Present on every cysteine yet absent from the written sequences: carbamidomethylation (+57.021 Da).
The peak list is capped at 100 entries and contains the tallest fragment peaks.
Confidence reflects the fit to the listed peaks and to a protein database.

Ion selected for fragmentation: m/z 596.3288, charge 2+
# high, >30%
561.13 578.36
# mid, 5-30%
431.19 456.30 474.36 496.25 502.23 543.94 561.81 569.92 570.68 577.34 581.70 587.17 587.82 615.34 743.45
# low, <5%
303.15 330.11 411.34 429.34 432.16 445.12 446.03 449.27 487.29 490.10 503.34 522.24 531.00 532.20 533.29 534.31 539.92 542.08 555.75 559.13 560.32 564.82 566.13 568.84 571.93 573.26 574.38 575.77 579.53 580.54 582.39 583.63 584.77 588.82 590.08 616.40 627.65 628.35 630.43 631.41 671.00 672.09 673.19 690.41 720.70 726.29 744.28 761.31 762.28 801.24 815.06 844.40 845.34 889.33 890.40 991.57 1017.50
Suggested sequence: ISFTQIAQQR, 0.99
PTMs: none
Elemental formula: C52H86N16O16
Mass error: +1.9 ppm
Backbone bonds with an ion: 6 of 9
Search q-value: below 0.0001
Precursor neutral mass: 1190.643 Da
Interpreted peaks: y4 at 502.23; y3 or b4-H2O at 431.19; y5 at 615.34; y8++ at 496.25; b5 at 577.34; y7 at 844.40; y4 M+1 at 503.34; b6 at 690.41; y2 at 303.15; b7 at 761.31; b8 at 889.33; b5-NH3 at 560.32; y8 at 991.57; y5 M+1 at 616.40; y7 M+1 at 845.34; b7 M+1 at 762.28; b8 M+1 at 890.40

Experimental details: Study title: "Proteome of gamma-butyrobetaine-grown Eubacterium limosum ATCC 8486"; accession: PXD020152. Source species: Eubacterium limosum. Experimental condition: strain: ATCC 8486; genome: CP019962.1; material: cells; treatment: gamma-butyrobetaine as growth substrate; dose: 50 mM; medium: defined anaerobic low salt medium. Enzyme: trypsin. Mass spectrometer used: Orbitrap Fusion. Low-resolution MS/MS; allow 0.5 m/z on fragment masses.